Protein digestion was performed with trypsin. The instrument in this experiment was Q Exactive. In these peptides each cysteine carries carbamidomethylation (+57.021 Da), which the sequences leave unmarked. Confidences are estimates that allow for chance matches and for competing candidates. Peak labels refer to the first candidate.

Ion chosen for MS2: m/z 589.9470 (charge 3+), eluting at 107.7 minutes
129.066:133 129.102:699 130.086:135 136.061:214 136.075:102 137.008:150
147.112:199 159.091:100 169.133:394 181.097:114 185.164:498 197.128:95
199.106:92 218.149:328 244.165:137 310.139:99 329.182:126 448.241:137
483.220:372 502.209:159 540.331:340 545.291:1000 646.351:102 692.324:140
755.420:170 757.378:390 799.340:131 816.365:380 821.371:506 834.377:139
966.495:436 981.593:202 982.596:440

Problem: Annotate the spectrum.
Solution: 147.112: y1, 218.149: y2, 448.241: y4, 545.291: y5, 692.324: y6, 821.371: y7, 834.377: b6, 129.102: y1-H2O, 130.086: y1-NH3, 329.182: y3-H2O, 483.220: b4-H2O, 816.365: b6-H2O, 181.097: internal PT-H2O, 199.106: internal PT, 159.091: imm. W

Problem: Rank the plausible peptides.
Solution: EQKDWFIEM[Oxidation]PTEAK
Estimated confidence: 0.99
Next best: -

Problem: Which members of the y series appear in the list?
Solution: y1, y2, y4, y5, y6 and y7.

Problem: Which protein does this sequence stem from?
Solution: Microtubule-associated protein (MAP2, F6Y384, Macaca mulatta), residues 261 to 274 (shared; other genes: 1).

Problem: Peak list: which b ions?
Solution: b6.